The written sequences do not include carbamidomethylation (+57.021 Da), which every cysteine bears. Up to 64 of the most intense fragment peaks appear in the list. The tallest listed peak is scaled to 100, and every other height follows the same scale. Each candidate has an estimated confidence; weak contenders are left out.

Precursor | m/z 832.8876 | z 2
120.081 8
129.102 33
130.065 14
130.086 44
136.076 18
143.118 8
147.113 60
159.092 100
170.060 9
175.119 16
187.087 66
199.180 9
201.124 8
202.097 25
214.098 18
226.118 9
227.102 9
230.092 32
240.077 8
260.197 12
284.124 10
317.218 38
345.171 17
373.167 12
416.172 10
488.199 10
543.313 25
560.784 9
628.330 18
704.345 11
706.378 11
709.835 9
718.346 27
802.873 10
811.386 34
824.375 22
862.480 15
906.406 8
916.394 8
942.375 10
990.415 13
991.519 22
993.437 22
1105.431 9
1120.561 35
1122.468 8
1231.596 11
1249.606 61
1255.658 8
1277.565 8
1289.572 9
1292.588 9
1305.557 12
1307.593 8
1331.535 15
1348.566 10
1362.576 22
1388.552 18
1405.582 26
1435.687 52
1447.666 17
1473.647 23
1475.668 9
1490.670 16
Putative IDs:
  [+43.0058]-WWEEERYPEGIK [99%]
Modified residues: carbamylation on the N-terminus | Elemental formula: C77H105N19O23 | Matched intensity: 62% | Backbone bonds with an ion: 10 of 11 | Neutral mass: 1663.761 Da | Order not shown by the fragments: P8-E9
Matched peaks: {"y(1)": 147.113, "y(2)": 260.197, "y(3)": 317.218, "y(5)": 543.313, "y(6)": 706.378, "y(7)": 862.480, "y(8)": 991.519, "y(9)": 1120.561, "y(9)²⁺": 560.784, "y(10)": 1249.606, "y(11)": 1435.687, "y(11)²⁺": 718.346, "b(1)": 230.092, "b(2)": 416.172, "b(7)": 1122.468, "b(9)": 1348.566, "b(10)": 1405.582, "y(1)-H2O": 129.102, "y(1)-NH3": 130.086, "y(10)-H2O": 1231.596, "y(11)-NH3²⁺": 709.835, "b(6)-NH3": 942.375, "b(7)-NH3": 1105.431, "b(9)-NH3": 1331.535, "b(10)-NH3": 1388.552, "a(1)": 202.097, "precursor-NH3²⁺": 824.375, "internal PE": 227.102, "internal PEG": 284.124, "imm Y": 136.076, "imm W": 159.092}

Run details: Species sampled: Homo sapiens. Recorded for this sample: clinical group: histologically normal; time: adult; material: CD4+ T cells; extract: basic reversed-phase peptide fractionation; method: basic reversed-phase fractionation, LTQ Orbitrap Elite; fraction: 01. Digestion was done with trypsin. Note that fragmentation was by HCD.